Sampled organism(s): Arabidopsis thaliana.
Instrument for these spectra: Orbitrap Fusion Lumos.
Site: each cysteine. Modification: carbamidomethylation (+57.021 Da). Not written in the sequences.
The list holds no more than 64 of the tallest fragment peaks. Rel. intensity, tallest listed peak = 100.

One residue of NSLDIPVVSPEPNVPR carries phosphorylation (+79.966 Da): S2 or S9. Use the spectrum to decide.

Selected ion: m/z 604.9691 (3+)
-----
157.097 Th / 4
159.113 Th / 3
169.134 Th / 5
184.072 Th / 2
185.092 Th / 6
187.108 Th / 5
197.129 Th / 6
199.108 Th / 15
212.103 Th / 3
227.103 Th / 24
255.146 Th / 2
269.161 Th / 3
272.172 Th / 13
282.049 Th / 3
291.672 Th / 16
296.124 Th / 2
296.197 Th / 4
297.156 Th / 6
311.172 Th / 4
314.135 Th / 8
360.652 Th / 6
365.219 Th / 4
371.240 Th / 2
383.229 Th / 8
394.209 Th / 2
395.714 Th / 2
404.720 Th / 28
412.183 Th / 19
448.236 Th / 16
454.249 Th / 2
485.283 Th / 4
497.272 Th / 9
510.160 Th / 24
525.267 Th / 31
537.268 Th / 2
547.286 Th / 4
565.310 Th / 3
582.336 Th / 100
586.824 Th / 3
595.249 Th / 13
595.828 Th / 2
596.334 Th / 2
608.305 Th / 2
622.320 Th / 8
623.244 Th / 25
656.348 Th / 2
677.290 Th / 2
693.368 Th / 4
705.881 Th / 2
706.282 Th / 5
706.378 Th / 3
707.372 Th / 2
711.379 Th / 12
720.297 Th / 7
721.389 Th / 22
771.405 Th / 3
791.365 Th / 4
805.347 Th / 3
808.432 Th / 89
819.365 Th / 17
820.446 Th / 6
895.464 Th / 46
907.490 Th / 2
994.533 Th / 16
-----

The site is S2: NS[Phospho]LDIPVVSPEPNVPR. b4 at 510.160, b5 at 623.244 and y8 at 895.464 can be matched with the modification on S2, but not with it on S9.

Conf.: 0.99
Ion assignments: 582.336 = y5, 808.432 = y7, 895.464 = y8, 525.267 = b5-H3PO4, 404.720 = y7++, 623.244 = b5, 227.103 = int(PE), 510.160 = b4, 721.389 = b7-H3PO4, 412.183 = b4-H3PO4, 819.365 = b7, 291.672 = y5++, 994.533 = y9, 448.236 = y8++, 199.108 = int(PE-CO), 272.172 = y2, 595.249 = a5, 711.379 = y6, 622.320 = b6-H3PO4, 383.229 = int(PVVS), 314.135 = int(SPE), 720.297 = b6, 197.129 = int(PV), 185.092 = int(SP), 297.156 = b3-H3PO4, 169.134 = int(PV-CO), 187.108 = int(VS), 157.097 = int(SP-CO), 485.283 = y4, 296.197 = int(PVV), 311.172 = int(PNV), 791.365 = a7, 693.368 = y6-H2O, 282.049 = b2, 565.310 = y5-NH3, 586.824 = y11-H2O++, 212.103 = int(PN), 159.113 = int(VS-CO), 255.146 = y2-NH3, 907.490 = b9-H3PO4, 395.714 = y7-H2O++, 371.240 = y3, 596.334 = y11++ 13C, 595.828 = y11++, 537.268 = int(PEPNV), 296.124 = int(SPE-H2O), 184.072 = b2-H3PO4